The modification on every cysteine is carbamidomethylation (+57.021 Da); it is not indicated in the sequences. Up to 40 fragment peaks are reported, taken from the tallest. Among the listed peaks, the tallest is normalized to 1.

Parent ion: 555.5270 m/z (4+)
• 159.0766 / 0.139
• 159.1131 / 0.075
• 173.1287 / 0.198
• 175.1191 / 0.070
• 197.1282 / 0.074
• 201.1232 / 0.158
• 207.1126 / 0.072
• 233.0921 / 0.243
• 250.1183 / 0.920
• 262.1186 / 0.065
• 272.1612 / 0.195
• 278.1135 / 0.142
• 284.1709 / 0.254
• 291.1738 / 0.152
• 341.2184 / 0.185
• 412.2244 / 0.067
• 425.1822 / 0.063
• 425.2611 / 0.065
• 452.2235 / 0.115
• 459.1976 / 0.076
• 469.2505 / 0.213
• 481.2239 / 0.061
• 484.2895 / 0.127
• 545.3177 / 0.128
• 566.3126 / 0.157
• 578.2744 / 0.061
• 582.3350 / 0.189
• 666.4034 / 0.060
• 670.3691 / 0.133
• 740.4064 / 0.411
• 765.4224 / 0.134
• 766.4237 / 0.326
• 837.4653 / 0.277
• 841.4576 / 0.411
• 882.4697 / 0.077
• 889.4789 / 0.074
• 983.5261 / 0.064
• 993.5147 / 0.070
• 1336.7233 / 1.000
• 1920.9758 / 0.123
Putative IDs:
1. NYFSSFHPPTSLTASLNAHK (0.90)
PTMs: none
Formula: C101H147N27O30
Share of listed intensity explained: 61%
Bonds covered: 8 of 19
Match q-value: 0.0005
Protein: DZIP3-like HEPN domain-containing protein (NEMVEDRAFT_v1g248040, A7SY36)
Position in protein: 109-128
Organism: Nematostella vectensis
Observed mass: 2218.079 Da
Fragment matches: 1336.7233: y13+, 250.1183: a2+, 740.4064: y7+, 841.4576: y8+, 284.1709: y2+, 469.2505: y4+, 173.1287: internal-SL-CO, 272.1612: internal-ASL, 582.3350: y5+, 201.1232: internal-SL, 278.1135: b2+, 159.0766: internal-AS, 452.2235: y4-NH3+, 459.1976: internal-SSFH, 412.2244: y8-H2O++, 425.1822: b3+

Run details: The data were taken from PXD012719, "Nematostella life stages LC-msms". The origin of the sample is Nematostella vectensis. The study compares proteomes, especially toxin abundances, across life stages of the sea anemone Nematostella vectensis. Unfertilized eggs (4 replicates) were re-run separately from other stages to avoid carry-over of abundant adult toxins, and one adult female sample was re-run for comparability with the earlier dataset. The digesting enzyme was trypsin. Instrument used: Q Exactive. Fragments with a clear isotope pattern were recalculated as singly charged ions.